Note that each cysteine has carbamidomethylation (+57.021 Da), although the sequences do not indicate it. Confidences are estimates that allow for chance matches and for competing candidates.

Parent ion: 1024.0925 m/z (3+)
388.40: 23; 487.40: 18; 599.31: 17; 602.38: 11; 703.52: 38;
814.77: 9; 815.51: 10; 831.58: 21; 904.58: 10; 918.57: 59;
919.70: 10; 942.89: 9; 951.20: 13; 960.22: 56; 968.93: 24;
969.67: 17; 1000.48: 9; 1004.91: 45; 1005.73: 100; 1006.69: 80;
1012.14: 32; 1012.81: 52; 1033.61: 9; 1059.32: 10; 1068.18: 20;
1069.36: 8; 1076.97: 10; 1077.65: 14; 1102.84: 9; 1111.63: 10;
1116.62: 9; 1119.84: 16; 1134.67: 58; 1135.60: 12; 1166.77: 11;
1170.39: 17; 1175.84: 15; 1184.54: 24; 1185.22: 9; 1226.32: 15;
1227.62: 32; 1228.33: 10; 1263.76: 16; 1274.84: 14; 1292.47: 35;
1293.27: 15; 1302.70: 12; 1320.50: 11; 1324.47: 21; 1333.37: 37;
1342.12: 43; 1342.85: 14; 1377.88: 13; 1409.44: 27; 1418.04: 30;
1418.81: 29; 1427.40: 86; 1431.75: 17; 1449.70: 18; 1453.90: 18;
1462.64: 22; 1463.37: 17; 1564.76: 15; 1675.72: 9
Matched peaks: 388.40 is y4, 487.40 is y5, 599.31 is b5-H2O, 602.38 is y6, 703.52 is y7, 831.58 is y8, 904.58 is b15^2, 918.57 is y9, 919.70 is y9 M+1, 942.89 is y25^3, 960.22 is b16-H2O^2, 968.93 is b16^2, 1004.91 is y18^2, 1005.73 is y10, 1006.69 is y10 M+1, 1033.61 is b17^2, 1068.18 is b18-H2O^2, 1076.97 is b18^2, 1116.62 is y11-H2O, 1119.84 is y20^2, 1134.67 is y11, 1135.60 is y11 M+1, 1170.39 is y21^2, 1184.54 is b20^2, 1227.62 is y22^2, 1263.76 is y12, 1292.47 is y23^2 or b22^2, 1320.50 is b11, 1333.37 is b23-H2O^2, 1342.12 is b23^2, 1377.88 is y13, 1427.40 is b25^2, 1449.70 is b12, 1453.90 is b26-H2O^2, 1462.64 is b26^2, 1564.76 is b13, 1675.72 is b14-H2O
Top hit: EDENEDTTEKEEDENEESSQTDVGIAK
Reliability: very strong
PTMs: none; Chemical formula: C120H188N32O62; Theoretical neutral mass: 3069.2542 Da; Error: +0.5 ppm; Explained intensity: 70%; Cleavages seen: 20 of 26; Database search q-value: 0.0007; From protein: Tricalbin-3 (TCB3, Q03640); Taxon: Saccharomyces cerevisiae; Order taken from the database: E1-D2, E3-E5, T8-E9, K10-E11, G24-I25

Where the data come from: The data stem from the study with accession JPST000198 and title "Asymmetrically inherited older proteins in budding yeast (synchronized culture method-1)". Organism(s): Saccharomyces cerevisiae. The study looks for older proteins that are asymmetrically kept by budding yeast mother cells during division. Cells were synchronized in G1 with alpha-factor mating pheromone, then grown through one cycle while newly made proteins were labelled with a stable isotope amino acid. Mother and daughter cells were then separated and analysed in three datasets, each split into fractions. The digest was prepared with trypsin. The mass spectrometer was LTQ Orbitrap. The fragment scans are low resolution (about ±0.5 m/z).